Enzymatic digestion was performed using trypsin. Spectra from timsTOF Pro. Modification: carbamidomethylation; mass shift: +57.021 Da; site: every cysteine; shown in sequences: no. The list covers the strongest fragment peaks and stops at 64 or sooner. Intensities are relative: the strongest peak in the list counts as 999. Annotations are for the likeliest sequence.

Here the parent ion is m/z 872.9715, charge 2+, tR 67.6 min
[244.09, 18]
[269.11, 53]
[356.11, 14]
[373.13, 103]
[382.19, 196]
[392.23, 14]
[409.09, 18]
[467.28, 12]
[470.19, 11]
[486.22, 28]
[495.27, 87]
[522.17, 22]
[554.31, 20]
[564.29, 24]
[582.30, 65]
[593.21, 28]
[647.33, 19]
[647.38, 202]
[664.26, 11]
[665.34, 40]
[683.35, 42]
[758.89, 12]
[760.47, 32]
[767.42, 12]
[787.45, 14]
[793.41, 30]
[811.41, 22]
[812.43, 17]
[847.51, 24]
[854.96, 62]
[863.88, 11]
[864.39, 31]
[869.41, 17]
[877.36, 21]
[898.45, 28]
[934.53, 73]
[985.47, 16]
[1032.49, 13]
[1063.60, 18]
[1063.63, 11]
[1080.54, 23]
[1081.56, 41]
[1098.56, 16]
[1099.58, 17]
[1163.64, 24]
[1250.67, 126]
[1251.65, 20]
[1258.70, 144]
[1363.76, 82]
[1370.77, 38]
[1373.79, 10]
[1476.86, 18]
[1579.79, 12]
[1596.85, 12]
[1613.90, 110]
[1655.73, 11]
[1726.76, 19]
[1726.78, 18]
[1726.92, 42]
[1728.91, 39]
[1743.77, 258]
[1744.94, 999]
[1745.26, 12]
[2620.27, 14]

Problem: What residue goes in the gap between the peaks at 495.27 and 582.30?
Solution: Gap of 87.03 observed, consistent with residue mass 87.03 for serine (S).

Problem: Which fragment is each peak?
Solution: 269.11 -> b2, 382.19 -> b3, 467.28 -> a4, 495.27 -> b4, 554.31 -> a5, 564.29 -> b5-H2O, 582.30 -> b5, 647.38 -> y5, 665.34 -> b6-H2O, 683.35 -> b6, 760.47 -> y6, 793.41 -> b7-H2O, 811.41 -> b7, 847.51 -> y7, 898.45 -> b8, 934.53 -> y8, 985.47 -> b9, 1080.54 -> b10-H2O, 1098.56 -> b10, 1163.64 -> y10, 1250.67 -> y11, 1363.76 -> y12, 1476.86 -> y13, 1596.85 -> y14-NH3, 1613.90 -> y14, 1744.94 -> precursor

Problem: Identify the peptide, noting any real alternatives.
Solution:
* MHLLSTQSSIPYVLR | 99%

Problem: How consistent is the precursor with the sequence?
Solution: Computed m/z 872.9744, giving -3.3 ppm error.

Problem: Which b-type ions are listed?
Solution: b2, b3, b4, b5, b6, b7, b8, b9 and b10.

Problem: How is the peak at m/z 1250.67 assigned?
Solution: The m/z 1250.67 peak is y11, meaning the last 11 residues (STQSSIPYVLR), charge 1+.